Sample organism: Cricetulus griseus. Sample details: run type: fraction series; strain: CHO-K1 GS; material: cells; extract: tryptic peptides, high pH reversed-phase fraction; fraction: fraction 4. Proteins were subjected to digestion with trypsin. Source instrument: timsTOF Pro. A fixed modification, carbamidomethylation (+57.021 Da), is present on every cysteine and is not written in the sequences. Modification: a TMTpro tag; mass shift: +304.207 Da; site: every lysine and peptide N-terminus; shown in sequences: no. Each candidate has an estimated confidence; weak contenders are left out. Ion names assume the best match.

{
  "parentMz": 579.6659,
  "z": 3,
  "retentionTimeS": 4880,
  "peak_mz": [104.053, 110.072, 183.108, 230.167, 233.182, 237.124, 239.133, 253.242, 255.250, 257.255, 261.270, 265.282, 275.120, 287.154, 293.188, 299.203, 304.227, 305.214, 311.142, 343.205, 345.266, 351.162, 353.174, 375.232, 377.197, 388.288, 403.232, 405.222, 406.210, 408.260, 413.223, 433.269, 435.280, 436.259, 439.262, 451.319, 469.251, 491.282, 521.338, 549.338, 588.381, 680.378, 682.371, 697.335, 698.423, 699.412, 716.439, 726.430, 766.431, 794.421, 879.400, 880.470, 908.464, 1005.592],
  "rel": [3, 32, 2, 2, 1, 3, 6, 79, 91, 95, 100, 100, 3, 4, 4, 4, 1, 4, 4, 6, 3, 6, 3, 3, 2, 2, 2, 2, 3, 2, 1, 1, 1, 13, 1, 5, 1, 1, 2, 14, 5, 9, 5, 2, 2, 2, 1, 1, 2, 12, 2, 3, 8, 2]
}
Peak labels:
imm M	104.05
imm H	110.07
cleaved tag	305.21
a1	408.26
b1	436.26
y1	451.32
a2	521.34
b2	549.34
y2	588.38
b3	680.38
y3-H2O	698.42
y3-NH3	699.41
y3	716.44
a4	766.43
b4	794.42
a5	880.47
b5	908.46
Leading candidate: MIMNNIQHK
Reliability: confident
Mods: only the fixed ones | Theoretical neutral mass: 1735.9723 Da | Bonds covered: 8 of 8 | Measured neutral mass: 1735.976 Da | Order not fixed by the main ion series: none